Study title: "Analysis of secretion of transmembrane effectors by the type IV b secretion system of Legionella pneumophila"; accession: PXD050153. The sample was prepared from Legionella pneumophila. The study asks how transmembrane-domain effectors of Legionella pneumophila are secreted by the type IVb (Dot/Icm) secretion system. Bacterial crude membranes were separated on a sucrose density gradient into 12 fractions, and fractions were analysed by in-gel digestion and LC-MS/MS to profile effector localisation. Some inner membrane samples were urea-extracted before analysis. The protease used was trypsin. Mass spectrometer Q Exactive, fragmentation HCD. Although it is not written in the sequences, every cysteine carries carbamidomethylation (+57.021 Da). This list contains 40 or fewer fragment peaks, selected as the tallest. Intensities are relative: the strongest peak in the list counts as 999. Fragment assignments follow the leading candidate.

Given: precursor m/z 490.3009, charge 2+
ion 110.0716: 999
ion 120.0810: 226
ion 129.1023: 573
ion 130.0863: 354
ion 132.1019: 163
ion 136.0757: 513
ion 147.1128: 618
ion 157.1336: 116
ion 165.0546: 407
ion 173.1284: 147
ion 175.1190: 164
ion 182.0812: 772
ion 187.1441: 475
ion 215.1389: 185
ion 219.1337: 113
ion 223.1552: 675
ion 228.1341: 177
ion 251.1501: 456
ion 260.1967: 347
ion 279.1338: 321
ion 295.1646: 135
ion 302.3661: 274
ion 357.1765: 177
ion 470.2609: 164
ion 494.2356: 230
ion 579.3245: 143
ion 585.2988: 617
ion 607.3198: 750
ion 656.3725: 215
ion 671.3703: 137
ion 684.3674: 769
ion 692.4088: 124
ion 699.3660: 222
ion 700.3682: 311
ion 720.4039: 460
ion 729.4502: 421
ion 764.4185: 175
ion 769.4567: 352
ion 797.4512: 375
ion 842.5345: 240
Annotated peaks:
m/z 147.1128: y1 +K
m/z 260.1967: y2 +L
m/z 729.4502: y6
m/z 842.5345: y7 +I
m/z 251.1501: b2 +HI
m/z 494.2356: b4 +EN
m/z 607.3198: b5 +L
m/z 720.4039: b6 +L
m/z 129.1023: y1-18
m/z 130.0863: y1-17
m/z 223.1552: a2
m/z 579.3245: a5
m/z 692.4088: a6
m/z 357.1765: IEN internal
m/z 470.2609: IENL internal
m/z 110.0716: imm(H)
Best match: HIENLLLK (prob. 99%)
Chemical formula: C45H78N12O12; Calculated mass: 978.5862 Da; Backbone bonds with an ion: 6 of 7; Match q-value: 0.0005; Neutral mass: 978.587 Da; Order not shown by the fragments: E3-N4